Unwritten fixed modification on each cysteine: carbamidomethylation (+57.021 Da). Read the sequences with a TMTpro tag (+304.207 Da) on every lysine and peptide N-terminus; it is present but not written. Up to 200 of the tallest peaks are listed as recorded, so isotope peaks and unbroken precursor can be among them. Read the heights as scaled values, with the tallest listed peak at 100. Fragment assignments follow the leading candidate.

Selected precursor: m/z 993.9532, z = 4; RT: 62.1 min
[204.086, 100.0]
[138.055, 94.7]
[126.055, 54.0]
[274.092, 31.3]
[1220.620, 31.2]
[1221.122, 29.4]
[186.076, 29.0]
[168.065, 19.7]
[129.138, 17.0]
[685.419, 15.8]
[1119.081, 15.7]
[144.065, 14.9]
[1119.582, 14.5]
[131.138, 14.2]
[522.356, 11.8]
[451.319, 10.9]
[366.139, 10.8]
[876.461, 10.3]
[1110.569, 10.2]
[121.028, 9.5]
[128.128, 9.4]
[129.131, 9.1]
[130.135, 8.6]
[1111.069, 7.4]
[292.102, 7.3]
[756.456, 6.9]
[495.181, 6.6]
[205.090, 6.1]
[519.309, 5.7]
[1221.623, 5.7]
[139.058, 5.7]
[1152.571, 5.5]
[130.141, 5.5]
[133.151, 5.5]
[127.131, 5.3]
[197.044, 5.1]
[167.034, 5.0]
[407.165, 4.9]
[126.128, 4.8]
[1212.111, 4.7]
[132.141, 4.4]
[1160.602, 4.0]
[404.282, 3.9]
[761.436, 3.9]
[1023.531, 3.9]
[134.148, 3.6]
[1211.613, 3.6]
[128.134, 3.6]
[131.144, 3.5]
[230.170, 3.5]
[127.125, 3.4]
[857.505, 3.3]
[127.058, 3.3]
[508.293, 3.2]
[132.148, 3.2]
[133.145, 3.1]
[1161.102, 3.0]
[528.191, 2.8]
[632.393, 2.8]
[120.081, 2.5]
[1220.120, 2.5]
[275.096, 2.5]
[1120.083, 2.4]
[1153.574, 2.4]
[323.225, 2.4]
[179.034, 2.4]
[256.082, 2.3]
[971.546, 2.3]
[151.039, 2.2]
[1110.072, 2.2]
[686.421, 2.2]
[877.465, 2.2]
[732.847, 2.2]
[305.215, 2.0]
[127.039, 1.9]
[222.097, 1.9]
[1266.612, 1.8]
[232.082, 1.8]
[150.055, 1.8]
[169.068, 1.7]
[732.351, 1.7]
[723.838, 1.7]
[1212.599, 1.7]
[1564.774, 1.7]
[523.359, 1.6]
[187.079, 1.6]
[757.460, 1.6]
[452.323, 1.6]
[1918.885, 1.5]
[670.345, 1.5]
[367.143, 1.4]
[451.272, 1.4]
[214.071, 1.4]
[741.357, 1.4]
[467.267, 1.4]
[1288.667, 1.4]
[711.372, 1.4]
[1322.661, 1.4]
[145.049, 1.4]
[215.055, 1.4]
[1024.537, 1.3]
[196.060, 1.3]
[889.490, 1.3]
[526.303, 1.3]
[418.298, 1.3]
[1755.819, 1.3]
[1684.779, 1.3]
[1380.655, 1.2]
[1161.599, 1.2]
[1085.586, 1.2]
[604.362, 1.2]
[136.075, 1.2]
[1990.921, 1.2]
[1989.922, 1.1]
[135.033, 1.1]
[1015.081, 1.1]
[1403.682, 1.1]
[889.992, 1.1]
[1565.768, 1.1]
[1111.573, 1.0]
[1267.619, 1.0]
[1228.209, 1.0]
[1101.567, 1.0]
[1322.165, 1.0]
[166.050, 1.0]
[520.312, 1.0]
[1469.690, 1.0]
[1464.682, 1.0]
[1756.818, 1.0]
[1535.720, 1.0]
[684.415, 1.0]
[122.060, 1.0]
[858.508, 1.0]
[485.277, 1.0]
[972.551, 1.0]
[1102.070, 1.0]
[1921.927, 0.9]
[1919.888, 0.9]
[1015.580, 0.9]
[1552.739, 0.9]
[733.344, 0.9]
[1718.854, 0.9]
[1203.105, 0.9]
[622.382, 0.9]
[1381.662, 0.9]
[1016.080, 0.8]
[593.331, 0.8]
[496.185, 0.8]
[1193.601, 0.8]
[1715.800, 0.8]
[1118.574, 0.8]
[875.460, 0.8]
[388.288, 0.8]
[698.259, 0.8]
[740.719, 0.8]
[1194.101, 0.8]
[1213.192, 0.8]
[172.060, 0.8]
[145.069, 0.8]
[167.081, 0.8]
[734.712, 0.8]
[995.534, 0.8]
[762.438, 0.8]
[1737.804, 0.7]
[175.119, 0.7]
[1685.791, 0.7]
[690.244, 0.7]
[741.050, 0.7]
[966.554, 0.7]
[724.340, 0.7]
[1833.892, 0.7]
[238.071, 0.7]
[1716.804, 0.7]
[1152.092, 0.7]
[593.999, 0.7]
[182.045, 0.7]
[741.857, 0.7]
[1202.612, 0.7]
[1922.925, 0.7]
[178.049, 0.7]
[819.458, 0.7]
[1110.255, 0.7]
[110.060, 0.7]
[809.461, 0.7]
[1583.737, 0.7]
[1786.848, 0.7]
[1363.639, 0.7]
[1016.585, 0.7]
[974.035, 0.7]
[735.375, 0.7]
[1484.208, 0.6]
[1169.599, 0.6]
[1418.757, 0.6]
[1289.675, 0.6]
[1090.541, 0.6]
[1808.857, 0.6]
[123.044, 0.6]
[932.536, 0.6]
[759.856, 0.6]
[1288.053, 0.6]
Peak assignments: y1+ at 451.319, y2+ at 522.356, y3+ at 685.419, y4+ at 756.456, y5+ at 857.505, y6+ at 971.546, y7+ at 1085.586, b1+ at 404.282, b2+ at 519.309, b3+ at 632.393, b4+ at 761.436, b5+ at 876.461, b6+ at 1023.531, b7+ at 1152.571, b8+ at 1266.612, b9+ at 1380.655, b10-NH3+ at 1464.682, a6+ at 995.534, HexNAc fragment at 138.055, HexNAc fragment at 144.065, HexNAc-2H2O at 168.065, HexNAc-H2O at 186.076, HexNAc at 204.086, NeuAc-H2O at 274.092, NeuAc at 292.102, HexHexNAc at 366.139, Hex2HexNAc at 528.191, Y0++ at 1119.081, Y1++ at 1220.620, Y2++ at 1322.165, immonium F at 120.081, immonium Y at 136.075, intact tag at 305.215, reporter ion at 126.128, reporter ion at 127.125, reporter ion at 127.131, reporter ion at 128.128, reporter ion at 128.134, reporter ion at 129.131, reporter ion at 129.138, reporter ion at 130.135, reporter ion at 130.141, reporter ion at 131.138, reporter ion at 131.144, reporter ion at 132.141, reporter ion at 132.148, reporter ion at 133.145, reporter ion at 133.151, reporter ion at 134.148, HexNAc fragment 13C at 139.058, HexNAc fragment 13C at 145.069, HexNAc-2H2O 13C at 169.068, HexNAc-H2O 13C at 187.079, HexNAc 13C at 205.090, NeuAc-H2O 13C at 275.096, HexHexNAc 13C at 367.143, y1+ 13C at 452.323, b2+ 13C at 520.312, y2+ 13C at 523.359, y3+ 13C at 686.421, y4+ 13C at 757.460, b4+ 13C at 762.438, y5+ 13C at 858.508, b5+ 13C at 877.465, y6+ 13C at 972.551, b6+ 13C at 1024.537, Y0++ 13C at 1119.582, Y0++ 13C2 at 1120.083, b7+ 13C at 1153.574, Y1++ 13C at 1221.122, Y1++ 13C2 at 1221.623, b8+ 13C at 1267.619, Y2++ 13C at 1322.661, b9+ 13C at 1381.662
Assignment: VDLEDFENNTAYAK with an N-glycan of about 1736 Da, composition not settled, probable
Measured neutral mass: 3971.784 Da

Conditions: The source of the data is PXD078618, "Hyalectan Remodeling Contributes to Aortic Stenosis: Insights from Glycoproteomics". The sample was taken from Homo sapiens. Conditions of this sample: material: aortic valve leaflet; extract: guanidine HCl extract, glycopeptide enriched (HILIC-Z); multiplexed groups: control valve, noncalcified and calcified regions of diseased valve, pooled reference. Proteins were digested with trypsin. The mass spectrometer used was Orbitrap Ascend, with HCD as the fragmentation method.